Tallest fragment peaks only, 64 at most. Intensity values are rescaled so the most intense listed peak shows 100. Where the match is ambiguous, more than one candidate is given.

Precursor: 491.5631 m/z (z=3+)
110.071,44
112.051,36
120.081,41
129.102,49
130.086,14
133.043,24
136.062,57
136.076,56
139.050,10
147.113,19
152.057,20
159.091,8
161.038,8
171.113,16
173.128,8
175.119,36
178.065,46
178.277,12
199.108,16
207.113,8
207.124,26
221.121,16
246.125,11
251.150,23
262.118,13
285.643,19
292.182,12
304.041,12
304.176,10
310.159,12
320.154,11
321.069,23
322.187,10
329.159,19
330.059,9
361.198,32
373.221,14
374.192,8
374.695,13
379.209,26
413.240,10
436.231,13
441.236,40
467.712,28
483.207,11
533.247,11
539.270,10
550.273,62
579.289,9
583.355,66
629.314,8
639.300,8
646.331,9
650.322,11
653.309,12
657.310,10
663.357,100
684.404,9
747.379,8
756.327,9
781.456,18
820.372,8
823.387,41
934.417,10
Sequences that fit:
* RFHESYNFNMK | near certain, 99%
Modified residues: none
Chemical formula: C66H93N19O18S
Intensity explained: 32%
Backbone bonds with an ion: 7 of 10
Protein: Histone acetyltransferase KAT7 (Kat7, Q5SVQ0)
Location: 176-186
Species: Mus musculus
Measured neutral mass: 1471.667 Da
Order taken from the database: R1-F2, F8-M10
Assigned peaks:
ion	m/z
Imm-H	110.07
Imm-F	120.08
y1-H2O	129.10
y1-NH3	130.09
Imm-Y	136.08
y1	147.11
b3++	221.12
b4++	285.64
b2	304.18
b5-H2O++	320.15
b5++	329.16
a3	413.24
b3	441.24
b7++	467.71
y4	539.27
a5	629.31
b5-H2O	639.30
y5	653.31
b5	657.31
b6	820.37
b7	934.42

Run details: In terms of species, the sample is from Mus musculus. Protease for the digest: trypsin. MS/MS on LTQ Orbitrap, fragmentation by HCD.